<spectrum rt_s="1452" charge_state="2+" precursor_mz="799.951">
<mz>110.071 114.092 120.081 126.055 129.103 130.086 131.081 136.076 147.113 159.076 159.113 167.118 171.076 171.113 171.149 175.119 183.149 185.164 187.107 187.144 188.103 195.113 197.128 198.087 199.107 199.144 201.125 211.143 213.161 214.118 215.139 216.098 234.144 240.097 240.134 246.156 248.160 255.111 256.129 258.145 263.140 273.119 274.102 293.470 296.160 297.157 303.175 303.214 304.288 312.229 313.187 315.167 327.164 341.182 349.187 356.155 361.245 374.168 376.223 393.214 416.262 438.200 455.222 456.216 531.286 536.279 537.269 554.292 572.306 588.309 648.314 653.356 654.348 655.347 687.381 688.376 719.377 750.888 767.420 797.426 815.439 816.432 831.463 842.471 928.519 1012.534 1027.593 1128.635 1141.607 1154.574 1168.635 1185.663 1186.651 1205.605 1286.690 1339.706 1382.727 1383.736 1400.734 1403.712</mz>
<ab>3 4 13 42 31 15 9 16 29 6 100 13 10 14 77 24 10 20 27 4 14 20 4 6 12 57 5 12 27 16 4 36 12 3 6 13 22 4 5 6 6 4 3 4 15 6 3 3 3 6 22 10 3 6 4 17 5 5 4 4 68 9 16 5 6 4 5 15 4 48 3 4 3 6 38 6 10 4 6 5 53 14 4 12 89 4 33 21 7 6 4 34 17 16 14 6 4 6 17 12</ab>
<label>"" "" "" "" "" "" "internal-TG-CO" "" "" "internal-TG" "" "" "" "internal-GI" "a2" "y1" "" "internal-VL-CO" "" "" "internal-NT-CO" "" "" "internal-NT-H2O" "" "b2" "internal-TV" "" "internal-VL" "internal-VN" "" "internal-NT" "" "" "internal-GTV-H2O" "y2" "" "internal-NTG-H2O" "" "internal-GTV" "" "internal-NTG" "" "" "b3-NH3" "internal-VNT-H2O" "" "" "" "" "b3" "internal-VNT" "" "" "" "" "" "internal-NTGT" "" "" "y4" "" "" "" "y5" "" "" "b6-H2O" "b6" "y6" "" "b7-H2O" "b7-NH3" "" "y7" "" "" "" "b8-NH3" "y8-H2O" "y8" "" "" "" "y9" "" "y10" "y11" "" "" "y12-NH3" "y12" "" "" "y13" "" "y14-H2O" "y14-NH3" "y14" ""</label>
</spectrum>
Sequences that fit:
1. VVNTGTVLQVGDGIAR (confident)
Formula: C68H119N21O23
Theoretical neutral mass: 1597.8788 Da
Explained intensity: 57%
Cleavages seen: 13 of 15
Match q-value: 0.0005
Neutral mass: 1597.887 Da

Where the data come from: Digestion was done with trypsin. Instrument used: Q Exactive.